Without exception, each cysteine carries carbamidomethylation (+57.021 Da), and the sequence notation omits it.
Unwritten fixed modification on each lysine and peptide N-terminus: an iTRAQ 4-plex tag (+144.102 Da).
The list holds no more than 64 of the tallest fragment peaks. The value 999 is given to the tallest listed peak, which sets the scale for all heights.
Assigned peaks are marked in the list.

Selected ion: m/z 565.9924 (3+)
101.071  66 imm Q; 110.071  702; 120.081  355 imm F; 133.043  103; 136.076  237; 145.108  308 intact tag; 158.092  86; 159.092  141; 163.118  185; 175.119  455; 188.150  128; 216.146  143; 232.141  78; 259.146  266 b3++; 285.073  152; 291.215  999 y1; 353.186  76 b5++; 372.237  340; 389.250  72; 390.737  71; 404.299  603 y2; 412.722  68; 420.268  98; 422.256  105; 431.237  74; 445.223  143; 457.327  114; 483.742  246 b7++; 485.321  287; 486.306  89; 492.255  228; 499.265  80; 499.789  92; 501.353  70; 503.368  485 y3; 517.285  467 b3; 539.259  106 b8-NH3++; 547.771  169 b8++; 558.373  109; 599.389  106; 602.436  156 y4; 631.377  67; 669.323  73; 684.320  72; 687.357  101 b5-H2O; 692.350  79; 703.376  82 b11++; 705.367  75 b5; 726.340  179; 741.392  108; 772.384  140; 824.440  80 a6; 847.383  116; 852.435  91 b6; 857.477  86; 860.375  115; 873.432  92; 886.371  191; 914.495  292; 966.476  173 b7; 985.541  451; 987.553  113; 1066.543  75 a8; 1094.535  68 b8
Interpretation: RTN[Deamidated]STFNQVVLK, 98%
Mods: deamidation on N3 | Molecular formula: C69[13C]6H126N20[15N]2O22 | Monoisotopic mass: 1694.9559 Da | Precursor mass error: -0.3 ppm | Intensity explained: 43% | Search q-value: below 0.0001 | Measured neutral mass: 1694.955 Da | Order not shown by the fragments: R1-N3, S4-T5

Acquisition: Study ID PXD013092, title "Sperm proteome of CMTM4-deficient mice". The sample was prepared from Mus musculus. Sample details: material: sperm; itraq mix: Cmtm4 knockout and wild type. The proteins had been digested by trypsin. Instrument | Q Exactive.